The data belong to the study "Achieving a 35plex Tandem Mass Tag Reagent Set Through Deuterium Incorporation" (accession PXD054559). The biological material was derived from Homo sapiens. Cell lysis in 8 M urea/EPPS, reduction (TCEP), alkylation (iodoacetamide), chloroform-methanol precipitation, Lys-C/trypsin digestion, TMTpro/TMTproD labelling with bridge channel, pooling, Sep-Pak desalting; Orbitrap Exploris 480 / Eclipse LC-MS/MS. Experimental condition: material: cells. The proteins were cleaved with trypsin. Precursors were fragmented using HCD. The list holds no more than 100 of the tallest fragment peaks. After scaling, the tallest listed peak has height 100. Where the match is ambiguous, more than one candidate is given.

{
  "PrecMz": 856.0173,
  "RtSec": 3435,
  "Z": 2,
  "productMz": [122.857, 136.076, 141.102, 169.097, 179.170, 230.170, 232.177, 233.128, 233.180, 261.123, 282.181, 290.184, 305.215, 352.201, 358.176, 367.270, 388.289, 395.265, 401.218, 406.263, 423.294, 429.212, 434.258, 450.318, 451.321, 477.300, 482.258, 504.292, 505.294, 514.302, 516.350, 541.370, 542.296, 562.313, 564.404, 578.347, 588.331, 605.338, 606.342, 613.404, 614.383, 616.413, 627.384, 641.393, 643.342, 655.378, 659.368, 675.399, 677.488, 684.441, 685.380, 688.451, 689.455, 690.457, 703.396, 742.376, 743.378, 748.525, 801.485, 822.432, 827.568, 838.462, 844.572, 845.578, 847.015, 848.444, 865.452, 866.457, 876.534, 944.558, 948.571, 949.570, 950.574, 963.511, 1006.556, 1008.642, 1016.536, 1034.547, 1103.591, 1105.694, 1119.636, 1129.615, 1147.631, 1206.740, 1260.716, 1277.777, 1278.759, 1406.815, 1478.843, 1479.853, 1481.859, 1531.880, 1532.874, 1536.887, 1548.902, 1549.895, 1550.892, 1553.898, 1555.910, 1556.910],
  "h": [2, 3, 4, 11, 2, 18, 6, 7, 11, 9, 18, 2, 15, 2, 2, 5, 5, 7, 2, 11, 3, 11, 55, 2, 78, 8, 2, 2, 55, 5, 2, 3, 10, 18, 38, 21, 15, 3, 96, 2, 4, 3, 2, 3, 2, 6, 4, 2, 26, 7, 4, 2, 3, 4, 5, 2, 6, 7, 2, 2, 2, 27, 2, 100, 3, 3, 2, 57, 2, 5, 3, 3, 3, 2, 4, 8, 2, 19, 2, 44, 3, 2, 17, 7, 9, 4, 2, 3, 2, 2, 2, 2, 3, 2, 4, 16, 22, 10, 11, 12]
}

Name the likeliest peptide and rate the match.
[TMTpro]-EATPYPALIK[TMTpro] 99%

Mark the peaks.
* 136.076 = immonium Y
* 141.102 = int PA-CO
* 169.097 = int PA
* 233.128 = int PY-CO
* 261.123 = int PY
* 282.181 = int PAL
* 305.215 = tag ion
* 358.176 = int PYP
* 395.265 = int PALI
* 406.263 = a1
* 423.294 = y5++
* 429.212 = int PYPA
* 434.258 = b1
* 451.321 = y1
* 477.300 = a2
* 505.294 = b2
* 542.296 = int PYPAL
* 564.404 = y2
* 578.347 = a3
* 588.331 = b3-H2O
* 606.342 = b3
* 655.378 = int PYPALI
* 675.399 = a4
* 677.488 = y3
* 685.380 = b4-H2O
* 703.396 = b4
* 748.525 = y4
* 838.462 = a5
* 845.578 = y5
* 847.015 = p-H2O++
* 848.444 = b5-H2O
* 866.457 = b5
* 963.511 = b6
* 1006.556 = a7
* 1008.642 = y6
* 1016.536 = b7-H2O
* 1034.547 = b7
* 1105.694 = y7
* 1119.636 = a8
* 1129.615 = b8-H2O
* 1147.631 = b8
* 1206.740 = y8
* 1260.716 = b9
* 1277.777 = y9

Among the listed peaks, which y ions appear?
y1, y2, y3, y4, y5, y6, y7, y8 and y9.

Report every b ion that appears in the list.
b1, b2, b3, b4, b5, b6, b7, b8 and b9.

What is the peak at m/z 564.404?
At m/z 564.404 the ion is y2, which denotes the last 2 residues (IK), charge 1+.

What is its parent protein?
Insulin-degrading enzyme (IDE, P14735), residues 543 to 552.